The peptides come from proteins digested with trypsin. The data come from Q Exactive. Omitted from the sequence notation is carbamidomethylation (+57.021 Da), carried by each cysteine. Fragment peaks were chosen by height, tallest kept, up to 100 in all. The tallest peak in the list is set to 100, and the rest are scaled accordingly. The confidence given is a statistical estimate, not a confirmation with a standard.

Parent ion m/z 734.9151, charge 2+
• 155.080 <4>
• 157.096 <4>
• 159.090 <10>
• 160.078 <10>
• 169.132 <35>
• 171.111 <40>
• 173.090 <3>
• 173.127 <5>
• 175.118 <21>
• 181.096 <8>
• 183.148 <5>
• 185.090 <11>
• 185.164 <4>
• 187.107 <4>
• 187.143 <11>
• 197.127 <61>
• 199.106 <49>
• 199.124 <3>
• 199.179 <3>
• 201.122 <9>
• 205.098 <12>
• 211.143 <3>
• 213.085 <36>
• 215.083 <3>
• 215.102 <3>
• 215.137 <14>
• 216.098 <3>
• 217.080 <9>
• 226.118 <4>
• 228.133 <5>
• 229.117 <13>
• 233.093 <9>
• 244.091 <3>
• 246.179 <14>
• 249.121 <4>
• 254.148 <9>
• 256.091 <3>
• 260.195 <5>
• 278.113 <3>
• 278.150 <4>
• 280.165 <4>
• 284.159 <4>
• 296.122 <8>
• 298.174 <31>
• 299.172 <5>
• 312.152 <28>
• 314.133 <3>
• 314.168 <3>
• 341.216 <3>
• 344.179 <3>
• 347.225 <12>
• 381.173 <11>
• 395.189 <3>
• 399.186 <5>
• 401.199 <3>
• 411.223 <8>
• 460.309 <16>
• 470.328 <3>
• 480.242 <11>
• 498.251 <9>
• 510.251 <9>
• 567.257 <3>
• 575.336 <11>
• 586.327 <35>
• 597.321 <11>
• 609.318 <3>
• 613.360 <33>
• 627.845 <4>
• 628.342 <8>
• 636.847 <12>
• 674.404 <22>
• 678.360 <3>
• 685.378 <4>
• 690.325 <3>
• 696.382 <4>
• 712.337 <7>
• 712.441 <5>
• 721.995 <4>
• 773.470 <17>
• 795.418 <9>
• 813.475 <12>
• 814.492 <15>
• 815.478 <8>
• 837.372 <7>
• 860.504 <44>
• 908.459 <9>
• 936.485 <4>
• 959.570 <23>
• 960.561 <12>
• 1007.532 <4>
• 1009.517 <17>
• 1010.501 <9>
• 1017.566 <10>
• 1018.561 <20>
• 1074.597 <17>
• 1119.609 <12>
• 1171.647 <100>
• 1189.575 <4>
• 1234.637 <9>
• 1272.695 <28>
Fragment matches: {"246.179": "y2 +VK", "347.225": "y3 +T", "460.309": "y4 +L", "575.336": "y5 +D", "674.404": "y6 +V", "773.470": "y7 +V", "860.504": "y8 +S", "959.570": "y9 +V", "1074.597": "y10 +D", "1171.647": "y11 +P", "586.327": "y11^2", "1272.695": "y12 +T", "636.847": "y12^2", "685.378": "y13^2 +P", "197.127": "b2 +VP", "298.174": "b3 +T", "510.251": "b5 +PD", "609.318": "b6 +V", "795.418": "b8 +SV", "1009.517": "b10 +VD", "627.845": "y12-H2O^2", "628.342": "y12-NH3^2", "280.165": "b3-H2O", "169.132": "a2", "171.111": "internal PT-CO", "173.127": "internal TV-CO", "181.096": "internal PT-H2O", "185.090": "internal PD-CO", "187.107": "internal VS", "187.143": "internal LT-CO", "199.106": "internal PT", "201.122": "internal TV", "213.085": "internal PD", "215.102": "internal DV", "215.137": "internal LT", "229.117": "internal DL", "296.122": "internal TPD-H2O", "312.152": "internal PDV", "314.133": "internal TPD", "314.168": "internal VVD", "399.186": "internal PDVS", "401.199": "internal DVSV", "498.251": "internal PDVSV", "597.321": "internal PDVSVV"}
Proposed peptide: VPTPDVSVVDLTVK
Chance of being right: 99%
Lower-ranked matches: -
Chemical formula: C66H113N15O22 | Error: -1.9 ppm | Explained intensity: 67% | Order not fixed by the main ion series: V13-K14